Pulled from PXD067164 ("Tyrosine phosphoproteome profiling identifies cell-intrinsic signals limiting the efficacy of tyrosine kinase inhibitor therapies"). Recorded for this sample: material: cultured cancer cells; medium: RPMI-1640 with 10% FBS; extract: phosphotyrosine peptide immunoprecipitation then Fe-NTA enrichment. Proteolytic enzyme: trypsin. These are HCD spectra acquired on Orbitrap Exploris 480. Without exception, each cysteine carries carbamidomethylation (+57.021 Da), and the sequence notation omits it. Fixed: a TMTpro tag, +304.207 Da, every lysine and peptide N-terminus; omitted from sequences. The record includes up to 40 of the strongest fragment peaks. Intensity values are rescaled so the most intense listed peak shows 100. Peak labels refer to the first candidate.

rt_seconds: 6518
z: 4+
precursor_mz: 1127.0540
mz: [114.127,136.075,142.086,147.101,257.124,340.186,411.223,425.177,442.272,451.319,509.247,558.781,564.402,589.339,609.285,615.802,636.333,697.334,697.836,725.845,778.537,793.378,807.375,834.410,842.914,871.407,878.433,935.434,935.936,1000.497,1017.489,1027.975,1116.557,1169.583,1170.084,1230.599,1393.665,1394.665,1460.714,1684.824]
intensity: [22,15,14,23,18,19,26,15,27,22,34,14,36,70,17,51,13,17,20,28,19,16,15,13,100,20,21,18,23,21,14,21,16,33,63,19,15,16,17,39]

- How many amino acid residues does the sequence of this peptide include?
  The peptide has 35 residues.

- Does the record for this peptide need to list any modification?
  Yes, this peptide has phosphorylation on Y29.

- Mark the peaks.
  451.319 [y1], 564.402 [y2], 778.537 [y4], 1684.824 [y12], 842.914 [y12^2], 878.433 [y13^2], 1169.583 [y19^2], 442.272 [b1], 589.339 [b2], 1017.489 [b6], 509.247 [b6^2], 1116.557 [b7], 558.781 [b7^2], 1230.599 [b8], 615.802 [b8^2], 1393.665 [b9], 697.334 [b9^2], 725.845 [b10^2], 807.375 [b11^2], 871.407 [b12^2], 935.434 [b13^2], 1027.975 [b15^2], 257.124 [internal QQ], 340.186 [internal PLE], 411.223 [internal PLEA], 136.075 [Imm-Y], 697.836 [b9^2 iso1], 935.936 [b13^2 iso1], 1170.084 [y19^2 iso1], 1394.665 [b9 iso1]

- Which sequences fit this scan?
  HFPCGNVNYGYQQQGLPLEAATAPGAGHY(ph)EDTILK
Probability correct: 99%

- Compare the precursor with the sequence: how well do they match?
  Using the theoretical m/z of 1127.0525, one obtains an error of +1.3 ppm.

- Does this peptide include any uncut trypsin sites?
  Missed cleavages: none.

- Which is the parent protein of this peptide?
  ALK tyrosine kinase receptor (ALK, Q9UM73), residues 1576 to 1610.

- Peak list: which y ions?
  y1, y2, y4, y12, y13 and y19.